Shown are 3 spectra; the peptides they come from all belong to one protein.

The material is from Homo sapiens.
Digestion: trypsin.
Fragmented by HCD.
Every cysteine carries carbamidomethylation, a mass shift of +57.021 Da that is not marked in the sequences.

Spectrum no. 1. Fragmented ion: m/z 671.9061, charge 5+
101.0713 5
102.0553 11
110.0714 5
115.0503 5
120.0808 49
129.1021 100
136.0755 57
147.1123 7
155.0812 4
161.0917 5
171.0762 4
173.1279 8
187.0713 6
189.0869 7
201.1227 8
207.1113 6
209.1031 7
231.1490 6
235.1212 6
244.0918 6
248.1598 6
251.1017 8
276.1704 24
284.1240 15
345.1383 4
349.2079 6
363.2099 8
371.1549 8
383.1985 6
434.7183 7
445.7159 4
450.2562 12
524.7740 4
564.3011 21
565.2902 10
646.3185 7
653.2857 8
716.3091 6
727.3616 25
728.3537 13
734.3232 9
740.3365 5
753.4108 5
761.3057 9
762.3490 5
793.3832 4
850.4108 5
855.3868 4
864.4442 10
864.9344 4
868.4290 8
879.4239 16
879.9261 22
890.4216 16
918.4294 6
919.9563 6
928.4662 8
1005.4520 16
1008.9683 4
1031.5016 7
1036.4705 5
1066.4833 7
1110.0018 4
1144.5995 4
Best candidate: FKPGESFGGETSN(deam)SGDPHKGFSVDYYNTTTK [secure]
Fragment ions:
101.0713 5 unassigned
102.0553 11 E immonium
110.0714 5 H immonium
115.0503 5 int(GG)
120.0808 49 F immonium
129.1021 100 y1-H2O
136.0755 57 Y immonium
147.1123 7 y1
155.0812 4 int(PG)
161.0917 5 int(TS-CO)
171.0762 4 int(TS-H2O)
173.1279 8 unassigned
187.0713 6 int(GE)
189.0869 7 int(TS)
201.1227 8 unassigned
207.1113 6 b4-NH3^2
209.1031 7 unassigned
231.1490 6 unassigned
235.1212 6 int(PH)
244.0918 6 int(GGE)
248.1598 6 y2
251.1017 8 unassigned
276.1704 24 b2
284.1240 15 int(PGE)
345.1383 4 int(GGET)
349.2079 6 y3
363.2099 8 unassigned
371.1549 8 int(PGES)
383.1985 6 unassigned
434.7183 7 unassigned
445.7159 4 y7^2
450.2562 12 y4
524.7740 4 unassigned
564.3011 21 y5
565.2902 10 unassigned
646.3185 7 b6
653.2857 8 unassigned
716.3091 6 unassigned
727.3616 25 y6
728.3537 13 unassigned
734.3232 9 unassigned
740.3365 5 y20^3
753.4108 5 unassigned
761.3057 9 unassigned
762.3490 5 unassigned
793.3832 4 b7
850.4108 5 b8
855.3868 4 unassigned
864.4442 10 unassigned
864.9344 4 unassigned
868.4290 8 unassigned
879.4239 16 y15^2
879.9261 22 y15^2 isotope
890.4216 16 y7
918.4294 6 unassigned
919.9563 6 unassigned
928.4662 8 unassigned
1005.4520 16 y8
1008.9683 4 y18^2
1031.5016 7 unassigned
1036.4705 5 b10
1066.4833 7 y19^2
1110.0018 4 y20^2
1144.5995 4 unassigned

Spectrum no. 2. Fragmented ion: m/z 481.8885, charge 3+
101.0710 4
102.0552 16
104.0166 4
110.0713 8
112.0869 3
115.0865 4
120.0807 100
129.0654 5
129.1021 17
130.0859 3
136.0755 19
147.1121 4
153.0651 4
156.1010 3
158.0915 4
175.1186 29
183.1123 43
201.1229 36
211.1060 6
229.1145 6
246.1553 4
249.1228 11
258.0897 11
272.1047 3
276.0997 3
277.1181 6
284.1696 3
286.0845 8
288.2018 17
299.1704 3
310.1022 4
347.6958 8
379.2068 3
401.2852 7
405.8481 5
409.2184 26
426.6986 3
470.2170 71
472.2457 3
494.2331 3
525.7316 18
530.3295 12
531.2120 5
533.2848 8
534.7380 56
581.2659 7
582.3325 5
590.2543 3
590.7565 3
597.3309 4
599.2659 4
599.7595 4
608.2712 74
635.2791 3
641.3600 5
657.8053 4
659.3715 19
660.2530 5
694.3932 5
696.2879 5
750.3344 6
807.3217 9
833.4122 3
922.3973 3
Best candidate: EVFESRN(deam)GDYAR [secure]
Fragment ions:
101.0710 4 unassigned
102.0552 16 a1
104.0166 4 unassigned
110.0713 8 unassigned
112.0869 3 R-NH3 immonium
115.0865 4 unassigned
120.0807 100 F immonium
129.0654 5 unassigned
129.1021 17 unassigned
130.0859 3 unassigned
136.0755 19 Y immonium
147.1121 4 unassigned
153.0651 4 unassigned
156.1010 3 unassigned
158.0915 4 y1-NH3
175.1186 29 y1
183.1123 43 unassigned
201.1229 36 a2
211.1060 6 b2-H2O
229.1145 6 b2
246.1553 4 y2
249.1228 11 int(FE-CO)
258.0897 11 unassigned
272.1047 3 unassigned
276.0997 3 unassigned
277.1181 6 int(FE)
284.1696 3 unassigned
286.0845 8 unassigned
288.2018 17 unassigned
299.1704 3 unassigned
310.1022 4 unassigned
347.6958 8 unassigned
379.2068 3 unassigned
401.2852 7 unassigned
405.8481 5 y10^3
409.2184 26 y3
426.6986 3 y7^2
470.2170 71 y8^2
472.2457 3 unassigned
494.2331 3 unassigned
525.7316 18 y9-H2O^2
530.3295 12 unassigned
531.2120 5 unassigned
533.2848 8 unassigned
534.7380 56 y9^2
581.2659 7 y5
582.3325 5 unassigned
590.2543 3 unassigned
590.7565 3 unassigned
597.3309 4 unassigned
599.2659 4 y10-H2O^2
599.7595 4 unassigned
608.2712 74 y10^2
635.2791 3 unassigned
641.3600 5 unassigned
657.8053 4 y11^2
659.3715 19 unassigned
660.2530 5 unassigned
694.3932 5 unassigned
696.2879 5 y6
750.3344 6 unassigned
807.3217 9 unassigned
833.4122 3 unassigned
922.3973 3 y8-NH3

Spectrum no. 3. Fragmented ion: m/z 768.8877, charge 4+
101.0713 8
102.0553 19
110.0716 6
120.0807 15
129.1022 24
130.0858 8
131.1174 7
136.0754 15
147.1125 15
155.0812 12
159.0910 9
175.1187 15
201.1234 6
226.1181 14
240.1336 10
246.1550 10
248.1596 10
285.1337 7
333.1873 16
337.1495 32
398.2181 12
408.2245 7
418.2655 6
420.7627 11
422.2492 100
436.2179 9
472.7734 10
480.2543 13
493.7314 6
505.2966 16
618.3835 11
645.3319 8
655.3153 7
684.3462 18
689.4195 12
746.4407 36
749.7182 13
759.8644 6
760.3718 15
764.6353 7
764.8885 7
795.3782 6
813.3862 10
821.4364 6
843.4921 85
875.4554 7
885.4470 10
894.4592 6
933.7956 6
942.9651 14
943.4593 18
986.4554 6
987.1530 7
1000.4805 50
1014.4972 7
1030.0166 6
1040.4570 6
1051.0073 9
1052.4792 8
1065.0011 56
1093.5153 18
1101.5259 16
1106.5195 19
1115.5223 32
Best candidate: LCERPLASSPPRLYEDDETPGALSGLTK [secure]
Fragment ions:
101.0713 8 unassigned
102.0553 19 E immonium
110.0716 6 unassigned
120.0807 15 unassigned
129.1022 24 y1-H2O
130.0858 8 y1-NH3
131.1174 7 unassigned
136.0754 15 Y immonium
147.1125 15 y1
155.0812 12 int(PG)
159.0910 9 unassigned
175.1187 15 unassigned
201.1234 6 y4-NH3^2
226.1181 14 int(PGA)
240.1336 10 unassigned
246.1550 10 unassigned
248.1596 10 y2
285.1337 7 unassigned
333.1873 16 unassigned
337.1495 32 unassigned
398.2181 12 unassigned
408.2245 7 unassigned
418.2655 6 y4
420.7627 11 unassigned
422.2492 100 y9^2
436.2179 9 unassigned
472.7734 10 y10^2
480.2543 13 unassigned
493.7314 6 unassigned
505.2966 16 y5
618.3835 11 y6
645.3319 8 unassigned
655.3153 7 unassigned
684.3462 18 unassigned
689.4195 12 y7
746.4407 36 y8
749.7182 13 unassigned
759.8644 6 unassigned
760.3718 15 unassigned
764.6353 7 p-NH3^4
764.8885 7 p-NH3^4 isotope
795.3782 6 b21^3
813.3862 10 unassigned
821.4364 6 unassigned
843.4921 85 y9
875.4554 7 unassigned
885.4470 10 b15^2
894.4592 6 unassigned
933.7956 6 unassigned
942.9651 14 b16^2
943.4593 18 b16^2 isotope
986.4554 6 unassigned
987.1530 7 y27^3
1000.4805 50 b17^2
1014.4972 7 b9
1030.0166 6 y19^2
1040.4570 6 unassigned
1051.0073 9 unassigned
1052.4792 8 unassigned
1065.0011 56 b18^2
1093.5153 18 unassigned
1101.5259 16 unassigned
1106.5195 19 b19-H2O^2
1115.5223 32 b19^2

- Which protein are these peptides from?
  A-kinase anchor protein 3 (AKAP3, O75969).

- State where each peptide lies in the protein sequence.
  FKPGESFGGETSNSGDPHKGFSVDYYNTTTK (61-91), EVFESRNGDYAR (244-255), LCERPLASSPPRLYEDDETPGALSGLTK (628-655).

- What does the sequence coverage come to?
  71 of 853 residues (8%).